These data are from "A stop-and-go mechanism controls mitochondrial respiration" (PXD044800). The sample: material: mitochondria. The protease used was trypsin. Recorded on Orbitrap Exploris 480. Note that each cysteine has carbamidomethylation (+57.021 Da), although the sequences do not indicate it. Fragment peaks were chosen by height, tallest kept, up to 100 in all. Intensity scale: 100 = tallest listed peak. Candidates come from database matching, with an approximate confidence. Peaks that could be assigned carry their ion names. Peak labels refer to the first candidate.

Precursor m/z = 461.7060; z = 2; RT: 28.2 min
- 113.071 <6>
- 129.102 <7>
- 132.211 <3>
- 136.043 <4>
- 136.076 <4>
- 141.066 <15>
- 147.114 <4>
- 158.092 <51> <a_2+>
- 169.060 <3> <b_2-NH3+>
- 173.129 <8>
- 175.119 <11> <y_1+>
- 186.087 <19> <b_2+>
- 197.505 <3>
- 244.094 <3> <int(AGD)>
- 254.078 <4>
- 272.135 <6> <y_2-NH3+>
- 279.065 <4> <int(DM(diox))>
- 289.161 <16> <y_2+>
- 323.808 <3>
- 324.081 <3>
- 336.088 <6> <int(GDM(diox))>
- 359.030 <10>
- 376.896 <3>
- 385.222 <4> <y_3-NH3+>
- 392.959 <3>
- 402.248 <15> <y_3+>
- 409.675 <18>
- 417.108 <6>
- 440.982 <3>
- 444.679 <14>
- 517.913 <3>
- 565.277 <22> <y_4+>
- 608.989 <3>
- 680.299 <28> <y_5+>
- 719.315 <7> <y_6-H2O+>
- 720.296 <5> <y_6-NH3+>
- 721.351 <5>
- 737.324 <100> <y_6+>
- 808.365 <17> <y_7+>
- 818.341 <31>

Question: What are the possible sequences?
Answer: NAGDM(diox)INR, probability 90%

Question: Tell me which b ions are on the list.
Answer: b2.

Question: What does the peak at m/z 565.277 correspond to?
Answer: Ion: y_4+. m/z: 565.277. Corresponds to the last 4 residues (MINR), charge 1+.